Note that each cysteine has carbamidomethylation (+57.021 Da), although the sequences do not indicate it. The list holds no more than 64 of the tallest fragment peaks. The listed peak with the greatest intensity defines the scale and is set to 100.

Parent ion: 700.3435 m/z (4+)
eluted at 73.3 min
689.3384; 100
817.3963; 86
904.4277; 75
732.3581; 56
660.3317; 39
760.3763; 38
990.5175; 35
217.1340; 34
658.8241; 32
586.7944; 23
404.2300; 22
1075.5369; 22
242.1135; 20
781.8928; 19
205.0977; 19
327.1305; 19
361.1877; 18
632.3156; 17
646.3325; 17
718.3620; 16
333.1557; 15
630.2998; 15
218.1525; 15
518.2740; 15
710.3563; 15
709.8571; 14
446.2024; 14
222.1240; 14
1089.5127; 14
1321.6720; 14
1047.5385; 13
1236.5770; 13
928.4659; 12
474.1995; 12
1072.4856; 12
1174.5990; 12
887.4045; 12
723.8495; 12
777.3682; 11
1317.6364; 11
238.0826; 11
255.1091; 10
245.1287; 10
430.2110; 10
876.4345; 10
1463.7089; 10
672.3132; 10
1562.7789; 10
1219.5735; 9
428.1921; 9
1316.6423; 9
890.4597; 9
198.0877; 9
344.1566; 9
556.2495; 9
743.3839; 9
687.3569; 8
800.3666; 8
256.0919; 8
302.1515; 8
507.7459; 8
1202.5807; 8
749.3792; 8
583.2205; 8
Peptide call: SGPFGQLFRPDNFVFGQSGAGNNWAK
Conf.: 0.60
Next best: SGPFGQIFRPDNFVFGQSGAGNNWAK (0.40)
Mass alone cannot separate the I and L versions.
Peak labels, assuming the first:
205.0977 → int(FG)
217.1340 → int(PF-CO)
218.1525 → y2
242.1135 → b3
245.1287 → int(PF)
302.1515 → int(GPF)
327.1305 → int(PDN)
333.1557 → int(FGQ)
344.1566 → int(QSGA)
361.1877 → int(NFV)
404.2300 → y3
428.1921 → b5-H2O
430.2110 → int(PFGQ)
446.2024 → b5
474.1995 → int(PDNF)
507.7459 → y10-H2O²⁺
518.2740 → y4
556.2495 → b6-H2O
632.3156 → y5
658.8241 → b12²⁺
672.3132 → y6-NH3
689.3384 → y6
723.8495 → b13-NH3²⁺
732.3581 → b13²⁺
760.3763 → y7
781.8928 → b14²⁺
800.3666 → y8-NH3
817.3963 → y8
887.4045 → y9-NH3
904.4277 → y9
990.5175 → b9
1072.4856 → y11-NH3
1089.5127 → y11
1236.5770 → y12
1316.6423 → b12
1317.6364 → y13-H2O
1463.7089 → b13
1562.7789 → b14

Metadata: Protein digestion was performed with trypsin. Fragmentation mode: HCD.